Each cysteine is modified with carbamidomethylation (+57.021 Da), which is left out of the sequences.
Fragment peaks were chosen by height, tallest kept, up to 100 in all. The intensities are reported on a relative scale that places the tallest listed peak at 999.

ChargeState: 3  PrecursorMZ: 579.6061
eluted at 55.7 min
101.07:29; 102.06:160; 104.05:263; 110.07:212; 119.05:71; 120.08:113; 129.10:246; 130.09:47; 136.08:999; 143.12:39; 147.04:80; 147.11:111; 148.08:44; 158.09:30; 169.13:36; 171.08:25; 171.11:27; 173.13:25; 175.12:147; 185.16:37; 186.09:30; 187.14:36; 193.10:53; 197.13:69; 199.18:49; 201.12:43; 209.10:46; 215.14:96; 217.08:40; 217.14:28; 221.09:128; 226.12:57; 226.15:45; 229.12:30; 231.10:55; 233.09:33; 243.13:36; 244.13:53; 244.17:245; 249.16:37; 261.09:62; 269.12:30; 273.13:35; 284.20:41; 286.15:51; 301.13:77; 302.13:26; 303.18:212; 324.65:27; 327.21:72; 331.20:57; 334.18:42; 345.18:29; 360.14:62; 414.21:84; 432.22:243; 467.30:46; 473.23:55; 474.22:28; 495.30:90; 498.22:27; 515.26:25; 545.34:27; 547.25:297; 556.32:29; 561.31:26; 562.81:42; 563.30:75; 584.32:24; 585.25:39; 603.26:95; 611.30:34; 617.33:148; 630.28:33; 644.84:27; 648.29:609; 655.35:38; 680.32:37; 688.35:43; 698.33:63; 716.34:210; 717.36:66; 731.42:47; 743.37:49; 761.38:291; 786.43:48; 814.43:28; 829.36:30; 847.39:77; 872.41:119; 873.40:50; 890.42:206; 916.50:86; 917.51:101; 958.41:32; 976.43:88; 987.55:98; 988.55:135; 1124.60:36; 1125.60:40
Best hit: DKTEELMELTDEQR
Match confidence: confident, 98%
PTMs: none
Intensity explained: 43%
Bonds covered: 12 of 13
From protein: Ubiquitin carboxyl-terminal hydrolase 47 (USP47, Q96K76)
Species: Homo sapiens
Observed mass: 1735.796 Da
Order taken from the database: D1-K2
Labelled peaks: Q immonium = 101.07; E immonium = 102.06; M immonium = 104.05; y1-NH3 = 158.09; y1 = 175.12; b2-H2O = 226.12; b2 = 244.13; y2-NH3 = 286.15; b5++ = 302.13; y2 = 303.18; y5++ = 324.65; b3 = 345.18; int TEE = 360.14; y3-H2O = 414.21; y3 = 432.22; int TEEL = 473.23; b4 = 474.22; y4 = 547.25; b5-H2O = 585.25; b5 = 603.26; y5-H2O = 630.28; y5 = 648.29; a6 = 688.35; b6-H2O = 698.33; b6 = 716.34; y6-H2O = 743.37; y6 = 761.38; b7 = 847.39; y7-H2O = 872.41; y7-NH3 = 873.40; y7 = 890.42; b8-H2O = 958.41; b8 = 976.43
Another precursor seems to contribute: YGLIYHASLVGQTSPK, charge 3, m/z 578.65; its peaks: y1 = 147.11; b2 = 221.09; y2 = 244.17; y3 = 331.20; b3 = 334.18; y6 = 617.33; y9 = 916.50; y10 = 987.55; y11 = 1124.60

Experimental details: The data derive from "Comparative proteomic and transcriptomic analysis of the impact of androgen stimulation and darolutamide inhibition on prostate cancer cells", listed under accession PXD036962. The sample was taken from Homo sapiens. Conditions of this sample: strain: VCaP; material: prostate cancer cell line. Enzyme: trypsin. These are HCD spectra acquired on Q Exactive Plus.